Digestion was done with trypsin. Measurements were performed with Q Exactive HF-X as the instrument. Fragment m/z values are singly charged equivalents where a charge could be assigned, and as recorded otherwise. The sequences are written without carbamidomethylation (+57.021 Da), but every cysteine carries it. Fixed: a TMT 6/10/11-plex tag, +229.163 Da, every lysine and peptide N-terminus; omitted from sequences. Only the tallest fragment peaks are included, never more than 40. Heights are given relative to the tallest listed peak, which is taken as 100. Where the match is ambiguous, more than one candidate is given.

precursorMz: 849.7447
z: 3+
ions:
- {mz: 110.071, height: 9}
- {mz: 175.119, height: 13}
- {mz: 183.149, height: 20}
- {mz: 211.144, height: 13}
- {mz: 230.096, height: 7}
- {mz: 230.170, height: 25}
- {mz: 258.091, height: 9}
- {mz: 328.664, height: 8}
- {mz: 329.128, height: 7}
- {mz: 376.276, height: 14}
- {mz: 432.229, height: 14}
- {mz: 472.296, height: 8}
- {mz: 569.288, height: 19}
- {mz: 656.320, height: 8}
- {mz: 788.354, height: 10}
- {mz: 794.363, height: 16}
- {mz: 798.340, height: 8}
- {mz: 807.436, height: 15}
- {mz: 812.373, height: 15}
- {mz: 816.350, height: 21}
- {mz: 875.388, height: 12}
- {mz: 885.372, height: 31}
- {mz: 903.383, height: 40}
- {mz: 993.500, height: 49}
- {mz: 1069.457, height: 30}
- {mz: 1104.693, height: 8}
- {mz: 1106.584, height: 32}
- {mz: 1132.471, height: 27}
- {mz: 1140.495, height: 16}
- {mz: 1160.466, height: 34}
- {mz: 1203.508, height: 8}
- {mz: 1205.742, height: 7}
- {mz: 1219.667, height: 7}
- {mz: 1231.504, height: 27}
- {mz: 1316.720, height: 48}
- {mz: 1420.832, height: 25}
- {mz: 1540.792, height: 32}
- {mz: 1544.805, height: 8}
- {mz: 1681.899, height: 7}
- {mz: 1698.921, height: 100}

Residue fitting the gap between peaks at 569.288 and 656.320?
Taking the difference yields 87.032, in agreement with serine (S), residue mass 87.032.

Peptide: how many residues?
Peptide length = 21 residues.

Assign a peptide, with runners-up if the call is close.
{"SDHSCSPCAPIIGEYAGEVLR": 0.99}

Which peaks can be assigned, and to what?
immonium H (110.071), y1 (175.119), internal PI-CO (183.149), internal PI (211.144), internal PC-CO (230.096), intact tag (230.170), internal PC (258.091), b4++ (328.664), internal PCA (329.128), b2 (432.229), b3 (569.288), b4 (656.320), a5 (788.354), b5-H2O (798.340), y7 (807.436), b5 (816.350), a6 (875.388), b6-H2O (885.372), b6 (903.383), y9 (993.500), y10 (1106.584), a8 (1132.471), b8 (1160.466), a9 (1203.508), y11 (1219.667), b9 (1231.504), y12 (1316.720)

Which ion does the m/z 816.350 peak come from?
What appears at m/z 816.350 is b5, namely the first 5 residues (SDHSC), charge 1+.

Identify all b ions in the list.
b2, b3, b4, b5, b6, b8 and b9.

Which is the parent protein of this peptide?
Tetraspanin-13 (TSPAN13, O95857), residues 147 to 167.